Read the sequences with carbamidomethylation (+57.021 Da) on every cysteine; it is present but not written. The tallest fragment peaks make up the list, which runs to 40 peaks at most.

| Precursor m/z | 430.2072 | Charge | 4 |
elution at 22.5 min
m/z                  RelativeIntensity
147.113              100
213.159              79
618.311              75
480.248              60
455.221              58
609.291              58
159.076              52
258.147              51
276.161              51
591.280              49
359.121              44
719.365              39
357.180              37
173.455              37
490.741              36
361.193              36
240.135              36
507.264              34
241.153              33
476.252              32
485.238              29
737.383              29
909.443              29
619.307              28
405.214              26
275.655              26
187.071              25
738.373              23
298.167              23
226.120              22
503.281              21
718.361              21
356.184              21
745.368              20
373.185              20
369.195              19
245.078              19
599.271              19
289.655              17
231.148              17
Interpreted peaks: {"y1 +K": 147.11, "y2 +E": 276.16, "y4 +GF": 480.25, "y5 +E": 609.29, "y6 +K": 737.38, "y6^2": 369.20, "y8 +GD": 909.44, "y8^2": 455.22, "y9^2 +A": 490.74, "b3 +FKE": 405.21, "b4 +A": 476.25, "y2-H2O": 258.15, "y5-H2O": 591.28, "y6-H2O": 719.37, "int(DA-CO)": 159.08, "int(DA)": 187.07, "int(DAGD)": 359.12}
Candidate peptides:
1. FKEAFDAGDKEGFEK (99%)
Chemical formula: C78H112N18O26; Theoretical neutral mass: 1716.7995 Da; Precursor mass error: +0.1 ppm; Bond coverage: 9 of 14; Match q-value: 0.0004; Protein's organism: Fusobacterium nucleatum; Precursor neutral mass: 1716.800 Da; Residues whose order the peaks leave open: F1-E3, F5-D6, G8-D9, G12-F13

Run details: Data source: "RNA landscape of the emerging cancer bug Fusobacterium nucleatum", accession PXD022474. The sample analysed here came from Fusobacterium nucleatum subsp. nucleatum ATCC 23726. Conditions of this sample: strain: ATCC 23726. Digestion: trypsin. Fragment spectra were generated by HCD and measured on Orbitrap Fusion.